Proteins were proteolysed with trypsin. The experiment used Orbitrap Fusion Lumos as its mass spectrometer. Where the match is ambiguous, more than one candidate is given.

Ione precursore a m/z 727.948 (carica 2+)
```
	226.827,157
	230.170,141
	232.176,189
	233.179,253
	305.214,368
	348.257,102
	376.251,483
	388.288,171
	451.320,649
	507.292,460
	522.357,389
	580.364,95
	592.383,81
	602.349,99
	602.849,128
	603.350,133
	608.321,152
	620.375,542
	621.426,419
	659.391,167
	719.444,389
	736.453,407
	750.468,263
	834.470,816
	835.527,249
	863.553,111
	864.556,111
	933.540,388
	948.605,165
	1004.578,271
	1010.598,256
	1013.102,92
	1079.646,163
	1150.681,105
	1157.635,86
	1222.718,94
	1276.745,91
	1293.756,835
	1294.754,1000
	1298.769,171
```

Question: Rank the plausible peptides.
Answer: (+304.21)-AMLVDVAK(+304.21)
Estimated confidence: very high
Alternative assignments: none

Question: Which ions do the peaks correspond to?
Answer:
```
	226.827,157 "unknown"
	230.170,141 "unknown"
	232.176,189 "unknown"
	233.179,253 "unknown"
	305.214,368 "intact tag"
	348.257,102 "a1"
	376.251,483 "b1"
	388.288,171 "unknown"
	451.320,649 "y1"
	507.292,460 "b2"
	522.357,389 "y2"
	580.364,95 "unknown"
	592.383,81 "a3"
	602.349,99 "unknown"
	602.849,128 "unknown"
	603.350,133 "unknown"
	608.321,152 "unknown"
	620.375,542 "b3"
	621.426,419 "y3"
	659.391,167 "unknown"
	719.444,389 "b4"
	736.453,407 "y4"
	750.468,263 "unknown"
	834.470,816 "b5"
	835.527,249 "y5"
	863.553,111 "unknown"
	864.556,111 "unknown"
	933.540,388 "b6"
	948.605,165 "y6"
	1004.578,271 "b7"
	1010.598,256 "unknown"
	1013.102,92 "unknown"
	1079.646,163 "y7"
	1150.681,105 "unknown"
	1157.635,86 "unknown"
	1222.718,94 "unknown"
	1276.745,91 "unknown"
	1293.756,835 "unknown"
	1294.754,1000 "unknown"
	1298.769,171 "unknown"
```